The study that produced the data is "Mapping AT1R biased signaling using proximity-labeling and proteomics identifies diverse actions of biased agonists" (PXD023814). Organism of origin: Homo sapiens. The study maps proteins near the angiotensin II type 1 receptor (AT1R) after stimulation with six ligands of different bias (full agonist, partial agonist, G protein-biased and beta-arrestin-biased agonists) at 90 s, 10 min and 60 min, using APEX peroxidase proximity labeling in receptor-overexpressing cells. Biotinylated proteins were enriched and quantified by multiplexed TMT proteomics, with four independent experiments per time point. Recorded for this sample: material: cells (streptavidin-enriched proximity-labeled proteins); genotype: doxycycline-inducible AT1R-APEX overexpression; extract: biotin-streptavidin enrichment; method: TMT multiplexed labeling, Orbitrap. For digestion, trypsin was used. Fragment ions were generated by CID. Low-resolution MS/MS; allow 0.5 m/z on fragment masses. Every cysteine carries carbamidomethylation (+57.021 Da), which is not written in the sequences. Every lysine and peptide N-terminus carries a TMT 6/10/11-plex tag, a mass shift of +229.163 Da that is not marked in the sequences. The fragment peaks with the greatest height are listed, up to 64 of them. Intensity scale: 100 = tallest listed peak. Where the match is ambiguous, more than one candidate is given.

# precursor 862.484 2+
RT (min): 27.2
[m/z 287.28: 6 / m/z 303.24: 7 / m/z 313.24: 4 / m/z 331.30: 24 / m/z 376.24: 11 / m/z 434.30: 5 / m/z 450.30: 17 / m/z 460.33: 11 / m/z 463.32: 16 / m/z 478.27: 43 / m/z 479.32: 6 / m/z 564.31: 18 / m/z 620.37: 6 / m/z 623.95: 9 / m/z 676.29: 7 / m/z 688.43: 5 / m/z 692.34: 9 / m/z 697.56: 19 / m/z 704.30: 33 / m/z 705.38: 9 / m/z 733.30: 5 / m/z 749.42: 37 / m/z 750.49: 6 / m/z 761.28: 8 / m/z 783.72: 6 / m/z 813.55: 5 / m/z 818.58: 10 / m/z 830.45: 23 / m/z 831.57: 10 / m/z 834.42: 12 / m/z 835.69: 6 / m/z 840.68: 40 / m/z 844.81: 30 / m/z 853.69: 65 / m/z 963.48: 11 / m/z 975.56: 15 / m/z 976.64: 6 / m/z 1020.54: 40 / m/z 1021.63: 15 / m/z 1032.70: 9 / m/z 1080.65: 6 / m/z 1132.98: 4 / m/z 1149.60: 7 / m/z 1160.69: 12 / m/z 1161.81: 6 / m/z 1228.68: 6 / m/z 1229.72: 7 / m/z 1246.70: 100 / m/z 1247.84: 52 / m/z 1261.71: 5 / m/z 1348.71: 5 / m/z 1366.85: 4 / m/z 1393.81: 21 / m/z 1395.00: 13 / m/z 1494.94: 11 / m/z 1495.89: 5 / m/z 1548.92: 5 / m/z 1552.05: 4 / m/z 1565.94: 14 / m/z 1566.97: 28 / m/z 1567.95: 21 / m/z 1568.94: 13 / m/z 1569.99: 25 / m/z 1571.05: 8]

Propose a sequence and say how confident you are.
- TFPEGTLGQTSK, 99%

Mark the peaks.
m/z 376.24: y1
m/z 463.32: y2
m/z 564.31: y3
m/z 692.34: y4
m/z 749.42: y5
m/z 963.48: y7
m/z 1020.54: y8
m/z 1149.60: y9
m/z 1246.70: y10
m/z 623.95: y10++
m/z 1393.81: y11
m/z 697.56: y11++
m/z 331.30: b1
m/z 478.27: b2
m/z 704.30: b4
m/z 761.28: b5
m/z 975.56: b7
m/z 1032.70: b8
m/z 1160.69: b9
m/z 1261.71: b10
m/z 1348.71: b11
m/z 1228.68: y10-H2O
m/z 1229.72: y10-NH3
m/z 688.43: y11-H2O++
m/z 460.33: b2-H2O
m/z 303.24: a1
m/z 450.30: a2
m/z 676.29: a4
m/z 733.30: a5
m/z 834.42: a6
m/z 853.69: p-H2O++
m/z 479.32: b2 13C
m/z 705.38: b4 13C
m/z 750.49: y5 13C
m/z 976.64: b7 13C
m/z 1021.63: y8 13C
m/z 1161.81: b9 13C
m/z 1247.84: y10 13C
m/z 1395.00: y11 13C

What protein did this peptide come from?
GRB2-associated-binding protein 1 (GAB1, Q13480), residues 322 to 333.

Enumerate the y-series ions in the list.
y1, y2, y3, y4, y5, y7, y8, y9, y10 and y11.

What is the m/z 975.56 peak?
The signal at m/z 975.56 is annotated b7: the first 7 residues (TFPEGTL), charge 1+.